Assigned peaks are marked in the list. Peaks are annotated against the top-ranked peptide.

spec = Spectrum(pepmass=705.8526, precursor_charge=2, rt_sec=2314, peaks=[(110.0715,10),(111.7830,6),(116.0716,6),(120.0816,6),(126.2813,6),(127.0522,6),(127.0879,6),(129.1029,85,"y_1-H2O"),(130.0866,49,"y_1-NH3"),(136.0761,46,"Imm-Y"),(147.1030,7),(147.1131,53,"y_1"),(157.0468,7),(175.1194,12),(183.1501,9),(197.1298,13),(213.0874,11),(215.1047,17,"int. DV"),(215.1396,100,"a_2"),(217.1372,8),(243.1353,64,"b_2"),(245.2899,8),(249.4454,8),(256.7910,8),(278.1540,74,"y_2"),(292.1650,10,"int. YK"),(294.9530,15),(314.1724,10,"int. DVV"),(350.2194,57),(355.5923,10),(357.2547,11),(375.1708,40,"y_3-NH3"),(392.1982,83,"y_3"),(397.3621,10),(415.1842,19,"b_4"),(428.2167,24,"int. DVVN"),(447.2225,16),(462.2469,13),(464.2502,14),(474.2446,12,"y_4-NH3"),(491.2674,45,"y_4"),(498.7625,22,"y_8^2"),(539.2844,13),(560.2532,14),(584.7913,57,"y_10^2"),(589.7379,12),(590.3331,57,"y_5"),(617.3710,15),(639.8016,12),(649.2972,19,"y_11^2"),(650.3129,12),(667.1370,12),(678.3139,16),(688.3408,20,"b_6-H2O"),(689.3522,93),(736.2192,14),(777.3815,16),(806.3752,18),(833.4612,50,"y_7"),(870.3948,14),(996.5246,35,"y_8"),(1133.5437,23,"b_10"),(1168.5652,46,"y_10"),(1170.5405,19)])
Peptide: LQ(deam)GDYKDVVNMK
Posterior probability: 99%
Not ruled out: none
Formula: C61H99N15O21S; Error: +3.2 ppm; Protein: Transmembrane and coiled-coil domain-containing protein 3 (TMCO3, Q6UWJ1); Residues: 121-132; Organism: Homo sapiens; Neutral mass: 1409.691 Da; Order not shown by the fragments: G3-D4, K6-D7

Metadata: Source organism: Homo sapiens. Fragmentation was done with HCD.